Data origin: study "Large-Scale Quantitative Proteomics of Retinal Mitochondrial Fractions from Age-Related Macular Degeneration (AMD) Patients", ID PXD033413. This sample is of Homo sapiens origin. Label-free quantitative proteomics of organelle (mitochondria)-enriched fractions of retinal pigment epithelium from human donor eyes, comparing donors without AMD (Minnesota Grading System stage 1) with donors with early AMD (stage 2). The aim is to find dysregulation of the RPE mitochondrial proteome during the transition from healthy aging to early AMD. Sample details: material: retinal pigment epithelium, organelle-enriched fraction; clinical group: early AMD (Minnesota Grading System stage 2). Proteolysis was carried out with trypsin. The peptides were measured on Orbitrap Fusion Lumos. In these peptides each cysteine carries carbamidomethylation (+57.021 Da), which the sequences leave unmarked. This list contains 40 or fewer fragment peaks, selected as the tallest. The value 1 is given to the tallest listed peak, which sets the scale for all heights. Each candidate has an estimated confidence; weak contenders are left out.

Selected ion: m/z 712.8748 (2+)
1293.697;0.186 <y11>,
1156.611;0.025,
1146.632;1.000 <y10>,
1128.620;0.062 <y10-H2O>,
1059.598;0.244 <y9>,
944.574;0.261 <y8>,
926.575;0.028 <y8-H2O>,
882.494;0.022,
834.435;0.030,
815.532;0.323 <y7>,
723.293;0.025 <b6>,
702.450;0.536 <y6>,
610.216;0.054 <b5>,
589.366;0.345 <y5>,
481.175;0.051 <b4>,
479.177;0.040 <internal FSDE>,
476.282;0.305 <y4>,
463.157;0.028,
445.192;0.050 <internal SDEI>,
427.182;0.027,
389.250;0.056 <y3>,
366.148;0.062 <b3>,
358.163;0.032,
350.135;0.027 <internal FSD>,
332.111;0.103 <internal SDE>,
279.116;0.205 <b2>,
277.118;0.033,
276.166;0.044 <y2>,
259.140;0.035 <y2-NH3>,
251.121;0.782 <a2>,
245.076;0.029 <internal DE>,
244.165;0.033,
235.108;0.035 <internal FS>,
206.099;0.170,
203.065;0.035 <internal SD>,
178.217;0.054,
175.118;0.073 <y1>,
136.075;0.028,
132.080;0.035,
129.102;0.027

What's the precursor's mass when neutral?
1423.735 Da, found by subtracting 1.00728 from the m/z and multiplying the difference by 2.

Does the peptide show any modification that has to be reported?
No modifications to list.

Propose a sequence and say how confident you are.
MFSDEILLSLTR
Certainty: very high, 99%
Not ruled out: none

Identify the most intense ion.
The peak at m/z 1146.632 belongs to y10, i.e. the last 10 residues (SDEILLSLTR), charge 1+.

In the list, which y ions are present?
y1, y2, y3, y4, y5, y6, y7, y8, y9, y10 and y11.

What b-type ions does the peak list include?
b2, b3, b4, b5 and b6.

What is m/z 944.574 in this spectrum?
m/z 944.574 is identified as y8, representing the last 8 residues (EILLSLTR), charge 1+.